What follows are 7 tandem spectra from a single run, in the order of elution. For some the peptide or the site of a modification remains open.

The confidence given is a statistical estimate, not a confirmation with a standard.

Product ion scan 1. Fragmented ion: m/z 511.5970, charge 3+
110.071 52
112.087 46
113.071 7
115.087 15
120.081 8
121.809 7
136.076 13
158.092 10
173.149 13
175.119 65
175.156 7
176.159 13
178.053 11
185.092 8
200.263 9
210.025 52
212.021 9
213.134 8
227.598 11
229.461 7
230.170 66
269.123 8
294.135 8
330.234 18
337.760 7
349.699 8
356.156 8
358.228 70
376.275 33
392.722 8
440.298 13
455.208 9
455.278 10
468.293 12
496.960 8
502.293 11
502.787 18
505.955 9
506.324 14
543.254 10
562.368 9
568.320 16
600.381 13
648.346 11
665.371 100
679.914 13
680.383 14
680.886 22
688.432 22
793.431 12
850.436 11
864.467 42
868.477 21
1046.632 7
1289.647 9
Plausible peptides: no confident match

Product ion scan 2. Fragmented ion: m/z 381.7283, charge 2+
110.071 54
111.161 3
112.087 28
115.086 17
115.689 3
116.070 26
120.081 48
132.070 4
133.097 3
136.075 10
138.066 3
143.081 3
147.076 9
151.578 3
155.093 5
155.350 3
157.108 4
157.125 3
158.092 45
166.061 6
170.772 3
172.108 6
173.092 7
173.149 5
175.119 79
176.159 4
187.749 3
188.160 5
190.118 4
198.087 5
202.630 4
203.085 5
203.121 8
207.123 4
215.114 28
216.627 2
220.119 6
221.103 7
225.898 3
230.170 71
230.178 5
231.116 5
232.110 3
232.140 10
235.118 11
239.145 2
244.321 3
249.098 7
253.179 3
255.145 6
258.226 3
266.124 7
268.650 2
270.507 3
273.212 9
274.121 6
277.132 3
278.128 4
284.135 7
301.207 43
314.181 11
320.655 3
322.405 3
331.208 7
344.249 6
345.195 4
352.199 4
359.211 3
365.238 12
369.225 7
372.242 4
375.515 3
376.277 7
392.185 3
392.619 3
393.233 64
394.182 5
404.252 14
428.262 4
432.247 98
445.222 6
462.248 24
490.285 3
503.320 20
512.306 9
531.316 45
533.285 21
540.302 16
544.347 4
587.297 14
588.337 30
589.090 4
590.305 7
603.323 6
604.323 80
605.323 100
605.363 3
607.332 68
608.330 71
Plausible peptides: unknown

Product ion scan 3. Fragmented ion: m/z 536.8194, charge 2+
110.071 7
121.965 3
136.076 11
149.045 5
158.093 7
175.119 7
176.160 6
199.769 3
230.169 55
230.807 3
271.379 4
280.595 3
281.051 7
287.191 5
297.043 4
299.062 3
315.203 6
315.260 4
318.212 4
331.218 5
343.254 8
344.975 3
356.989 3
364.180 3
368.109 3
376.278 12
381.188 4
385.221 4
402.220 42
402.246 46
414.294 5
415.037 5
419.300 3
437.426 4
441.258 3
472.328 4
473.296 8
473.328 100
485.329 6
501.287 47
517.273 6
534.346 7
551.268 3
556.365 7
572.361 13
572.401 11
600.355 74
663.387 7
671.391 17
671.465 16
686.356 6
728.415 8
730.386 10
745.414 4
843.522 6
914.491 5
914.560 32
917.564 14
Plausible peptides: unidentified

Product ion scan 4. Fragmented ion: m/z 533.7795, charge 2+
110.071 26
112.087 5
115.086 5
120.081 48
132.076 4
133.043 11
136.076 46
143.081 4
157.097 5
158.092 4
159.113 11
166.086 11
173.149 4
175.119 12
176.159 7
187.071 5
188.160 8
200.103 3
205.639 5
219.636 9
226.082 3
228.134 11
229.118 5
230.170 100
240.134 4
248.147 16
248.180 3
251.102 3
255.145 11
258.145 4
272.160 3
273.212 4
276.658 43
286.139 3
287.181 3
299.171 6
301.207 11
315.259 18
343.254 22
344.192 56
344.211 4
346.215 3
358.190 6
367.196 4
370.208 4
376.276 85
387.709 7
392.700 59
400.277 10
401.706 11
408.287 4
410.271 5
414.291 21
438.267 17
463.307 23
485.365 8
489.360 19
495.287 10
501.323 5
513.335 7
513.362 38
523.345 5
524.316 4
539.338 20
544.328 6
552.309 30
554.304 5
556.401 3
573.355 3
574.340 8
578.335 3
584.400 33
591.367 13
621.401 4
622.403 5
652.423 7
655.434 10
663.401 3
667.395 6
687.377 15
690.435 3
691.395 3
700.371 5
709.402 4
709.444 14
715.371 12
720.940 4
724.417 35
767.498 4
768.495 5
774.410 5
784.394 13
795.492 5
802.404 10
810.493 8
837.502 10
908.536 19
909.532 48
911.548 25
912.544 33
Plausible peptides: unidentified

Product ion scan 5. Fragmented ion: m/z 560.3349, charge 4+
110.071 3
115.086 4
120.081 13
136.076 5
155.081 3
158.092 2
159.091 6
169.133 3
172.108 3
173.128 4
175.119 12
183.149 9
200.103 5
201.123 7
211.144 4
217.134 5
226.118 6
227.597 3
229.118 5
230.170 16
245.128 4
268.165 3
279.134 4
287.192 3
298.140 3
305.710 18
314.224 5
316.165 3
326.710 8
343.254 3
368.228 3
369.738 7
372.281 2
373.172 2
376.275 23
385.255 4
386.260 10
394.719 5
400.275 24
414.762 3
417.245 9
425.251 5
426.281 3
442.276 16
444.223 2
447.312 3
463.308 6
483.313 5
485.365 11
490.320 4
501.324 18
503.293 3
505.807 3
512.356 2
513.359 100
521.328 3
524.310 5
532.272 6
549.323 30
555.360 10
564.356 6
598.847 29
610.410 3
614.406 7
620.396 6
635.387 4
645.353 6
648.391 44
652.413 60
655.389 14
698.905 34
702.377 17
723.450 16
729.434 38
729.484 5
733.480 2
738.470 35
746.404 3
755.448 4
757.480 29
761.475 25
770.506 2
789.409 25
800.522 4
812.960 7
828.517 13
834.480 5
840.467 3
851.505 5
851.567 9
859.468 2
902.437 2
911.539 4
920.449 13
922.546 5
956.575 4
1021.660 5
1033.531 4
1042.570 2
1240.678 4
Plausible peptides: unassigned
A peptide near this m/z would explain some peaks: (+229.16)-GVYVLMSGLDLER, 3+, precursor 560.98. Ions: 175.12 is y1; 386.26 is b2; 417.25 is y3; 532.27 is y4; 549.32 is b3; 645.35 is y5; 648.39 is b4; 702.38 is y6; 761.48 is b5; 789.41 is y7; 920.45 is y8; 1033.53 is y9

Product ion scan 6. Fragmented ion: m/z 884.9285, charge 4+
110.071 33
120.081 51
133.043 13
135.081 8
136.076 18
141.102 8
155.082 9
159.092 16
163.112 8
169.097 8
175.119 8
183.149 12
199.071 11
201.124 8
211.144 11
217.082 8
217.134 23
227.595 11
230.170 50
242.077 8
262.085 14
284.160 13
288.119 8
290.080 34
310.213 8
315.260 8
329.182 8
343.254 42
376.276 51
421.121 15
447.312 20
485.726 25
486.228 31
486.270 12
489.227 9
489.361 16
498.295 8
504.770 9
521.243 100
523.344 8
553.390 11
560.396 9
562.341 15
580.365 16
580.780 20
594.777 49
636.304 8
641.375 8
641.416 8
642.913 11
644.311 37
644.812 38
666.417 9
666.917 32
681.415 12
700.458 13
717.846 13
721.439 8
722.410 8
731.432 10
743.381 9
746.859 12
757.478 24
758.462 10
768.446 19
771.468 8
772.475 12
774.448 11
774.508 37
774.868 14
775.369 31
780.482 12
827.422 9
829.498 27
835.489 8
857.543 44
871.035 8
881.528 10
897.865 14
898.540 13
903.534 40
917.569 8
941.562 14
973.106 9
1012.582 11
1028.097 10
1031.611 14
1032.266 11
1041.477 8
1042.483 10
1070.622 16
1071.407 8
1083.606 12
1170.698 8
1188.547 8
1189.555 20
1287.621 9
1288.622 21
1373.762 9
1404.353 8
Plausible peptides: unknown

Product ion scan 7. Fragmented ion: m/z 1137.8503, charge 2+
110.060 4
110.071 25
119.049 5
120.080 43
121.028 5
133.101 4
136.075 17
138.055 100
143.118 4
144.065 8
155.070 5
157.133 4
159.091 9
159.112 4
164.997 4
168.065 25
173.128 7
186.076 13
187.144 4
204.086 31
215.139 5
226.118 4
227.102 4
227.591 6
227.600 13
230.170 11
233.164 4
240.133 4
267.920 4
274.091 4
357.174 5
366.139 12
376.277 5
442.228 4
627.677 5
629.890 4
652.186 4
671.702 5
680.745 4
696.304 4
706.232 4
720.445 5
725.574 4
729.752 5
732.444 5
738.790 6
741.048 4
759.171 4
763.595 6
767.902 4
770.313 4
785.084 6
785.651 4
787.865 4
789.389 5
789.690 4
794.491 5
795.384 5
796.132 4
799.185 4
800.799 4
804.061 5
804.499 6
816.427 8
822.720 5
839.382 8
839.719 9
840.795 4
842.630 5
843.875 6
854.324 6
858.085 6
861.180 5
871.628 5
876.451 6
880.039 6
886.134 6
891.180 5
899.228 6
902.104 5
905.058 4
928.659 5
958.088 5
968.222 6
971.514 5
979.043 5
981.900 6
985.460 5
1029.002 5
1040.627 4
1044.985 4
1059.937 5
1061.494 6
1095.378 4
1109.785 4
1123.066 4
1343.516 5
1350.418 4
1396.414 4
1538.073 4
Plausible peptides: unidentified

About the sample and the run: The sample was sourced from Mus musculus. Sample details: strain: C57BL/6N; sex: male and female mixed in TMT set. The digesting enzyme was trypsin. Acquired on Orbitrap Exploris 240 with HCD.